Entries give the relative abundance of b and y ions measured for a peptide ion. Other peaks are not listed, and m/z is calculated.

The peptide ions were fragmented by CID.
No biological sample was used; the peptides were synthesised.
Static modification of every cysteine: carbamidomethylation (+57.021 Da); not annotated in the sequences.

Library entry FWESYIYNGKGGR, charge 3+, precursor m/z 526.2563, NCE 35
175.119/60 [y1]
289.162/20 [y3]
334.155/190 [b2]
376.196/30 [y7^2+]
432.738/60 [y8^2+]
463.198/50 [b3]
474.278/20 [y5]
514.270/110 [y9^2+]
550.230/20 [b4]
557.786/280 [y10^2+]
588.321/10 [y6]
622.307/999 [y11^2+]
715.347/130 [y12^2+]
751.385/20 [y7]
826.377/20 [b6]

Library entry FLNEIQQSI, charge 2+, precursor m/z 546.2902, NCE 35
219.134/140 [y2]
261.160/20 [b2]
347.193/310 [y3]
375.203/40 [b3]
475.251/999 [y4]
504.245/160 [b4]
588.335/120 [y5]
617.329/859 [b5]
717.378/40 [y6]
745.388/420 [b6]
831.421/40 [y7]
873.446/180 [b7]
960.479/140 [b8]

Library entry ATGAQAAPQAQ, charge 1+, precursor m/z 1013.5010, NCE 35
443.225/999 [y4]
500.246/20 [b6]
514.262/150 [y5]
571.283/110 [b7]
585.299/40 [y6]
668.336/40 [b8]
713.358/80 [y7]
796.395/160 [b9]
867.432/599 [b10]

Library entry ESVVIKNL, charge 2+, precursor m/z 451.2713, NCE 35
132.102/42 [y1]
217.082/31 [b2]
244.166/21 [y4^2+]
246.145/52 [y2]
293.700/21 [y5^2+]
316.150/62 [b3]
328.703/42 [b6^2+]
343.234/42 [y6^2+]
374.240/999 [y3]
385.724/416 [b7^2+]
386.750/62 [y7^2+]
415.219/104 [b4]
487.324/500 [y4]
528.303/94 [b5]
586.392/260 [y5]
656.398/52 [b6]
685.461/73 [y6]
770.441/94 [b7]
772.493/31 [y7]

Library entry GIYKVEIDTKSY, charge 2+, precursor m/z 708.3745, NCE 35
269.113/79 [y2]
334.176/57 [b3]
397.208/57 [y3]
402.237/11 [b7^2+]
428.208/11 [y7^2+]
459.750/23 [b8^2+]
462.271/57 [b4]
477.743/23 [y8^2+]
498.256/329 [y4]
510.274/34 [b9^2+]
541.790/261 [y9^2+]
561.340/465 [b5]
574.322/91 [b10^2+]
613.283/261 [y5]
617.838/522 [b11^2+]
623.322/295 [y10^2+]
679.864/148 [y11^2+]
690.382/999 [b6]
726.367/114 [y6]
803.466/261 [b7]
855.409/250 [y7]
918.493/601 [b8]
954.478/261 [y8]
1019.541/284 [b9]
1082.573/68 [y9]
1147.636/250 [b10]
1245.636/34 [y10]

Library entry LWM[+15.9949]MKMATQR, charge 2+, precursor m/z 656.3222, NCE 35
300.171/182 [b2]
303.178/91 [y2]
353.674/61 [b5^2+]
404.225/242 [y3]
447.206/333 [b3]
454.713/61 [b7^2+]
475.262/908 [y4]
506.740/605 [y8^2+]
569.266/121 [b9^2+]
578.247/182 [b4]
599.780/636 [y9^2+]
606.303/999 [y5]
706.341/91 [b5]
734.398/363 [y6]
837.382/151 [b6]
865.438/515 [y7]
908.419/91 [b7]
1009.467/61 [b8]
1012.474/272 [y8]
1137.525/91 [b9]

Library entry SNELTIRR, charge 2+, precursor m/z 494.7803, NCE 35
175.119/342 [y1]
202.082/192 [b2]
273.180/68 [y4^2+]
331.220/999 [y2]
394.243/137 [y6^2+]
407.725/68 [b7^2+]
444.304/96 [y3]
451.264/150 [y7^2+]
545.352/164 [y4]
658.436/164 [y5]
787.478/55 [y6]
814.442/370 [b7]

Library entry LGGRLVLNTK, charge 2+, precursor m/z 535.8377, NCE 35
171.113/30 [b2]
228.134/30 [b3]
248.160/300 [y2]
249.163/60 [b5^2+]
298.698/20 [b6^2+]
344.224/70 [y6^2+]
355.240/40 [b7^2+]
362.203/300 [y3]
384.235/120 [b4]
412.261/60 [b8^2+]
422.274/70 [y7^2+]
450.785/100 [y8^2+]
462.785/190 [b9^2+]
475.287/400 [y4]
479.296/270 [y9^2+]
497.319/160 [b5]
574.356/90 [y5]
596.388/669 [b6]
687.440/150 [y6]
709.472/849 [b7]
823.515/999 [b8]
900.562/30 [y8]
924.562/599 [b9]
957.584/40 [y9]

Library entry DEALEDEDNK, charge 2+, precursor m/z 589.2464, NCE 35
245.077/350 [b2]
261.156/40 [y2]
316.114/500 [b3]
376.183/60 [y3]
429.198/340 [b4]
431.693/20 [y7^2+]
467.212/90 [y8^2+]
505.225/70 [y4]
531.733/50 [y9^2+]
558.241/310 [b5]
620.252/390 [y5]
673.268/70 [b6]
749.295/999 [y6]
802.310/80 [b7]
862.379/509 [y7]
917.337/60 [b8]
933.416/579 [y8]
1031.380/60 [b9]

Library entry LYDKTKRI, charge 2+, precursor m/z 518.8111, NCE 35
259.176/10 [y4^2+]
277.155/50 [b2]
288.203/40 [y2]
323.224/90 [y5^2+]
380.737/190 [y6^2+]
392.182/70 [b3]
416.298/60 [y3]
453.264/130 [b7^2+]
462.269/999 [y7^2+]
621.324/20 [b5]
645.441/160 [y5]
749.419/10 [b6]
760.468/260 [y6]
923.531/20 [y7]

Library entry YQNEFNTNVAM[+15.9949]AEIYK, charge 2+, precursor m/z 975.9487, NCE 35
292.129/50 [b2]
310.176/140 [y2]
406.172/70 [b3]
423.260/150 [y3]
470.744/10 [y8^2+]
535.215/150 [b4]
552.303/120 [y4]
623.340/170 [y5]
682.283/130 [b5]
708.845/50 [y12^2+]
770.375/330 [y6]
773.366/20 [y13^2+]
796.326/130 [b6]
830.388/220 [y14^2+]
841.412/999 [y7]
894.417/110 [y15^2+]
897.374/130 [b7]
940.481/350 [y8]
1011.417/50 [b8]
1054.524/420 [y9]
1110.485/240 [b9]
1155.571/440 [y10]
1181.522/90 [b10]
1269.614/659 [y11]
1328.558/50 [b11]
1399.595/140 [b12]
1416.683/619 [y12]
1528.637/160 [b13]
1545.725/170 [y13]
1641.721/170 [b14]
1659.768/250 [y14]
1787.827/40 [y15]
1804.785/60 [b15]

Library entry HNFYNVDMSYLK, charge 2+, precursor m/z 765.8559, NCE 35
252.109/220 [b2]
260.197/60 [y2]
399.178/140 [b3]
423.260/60 [y3]
445.693/20 [b7^2+]
510.292/120 [y4]
511.213/20 [b8^2+]
554.729/60 [b9^2+]
562.241/120 [b4]
636.261/40 [b10^2+]
641.333/579 [y5]
676.284/140 [b5]
692.803/60 [b11^2+]
697.326/80 [y11^2+]
756.360/340 [y6]
775.352/100 [b6]
855.428/160 [y7]
890.379/460 [b7]
969.471/340 [y8]
1021.420/80 [b8]
1108.452/80 [b9]
1132.534/699 [y9]
1271.515/160 [b10]
1279.603/999 [y10]
1384.599/140 [b11]
1393.646/539 [y11]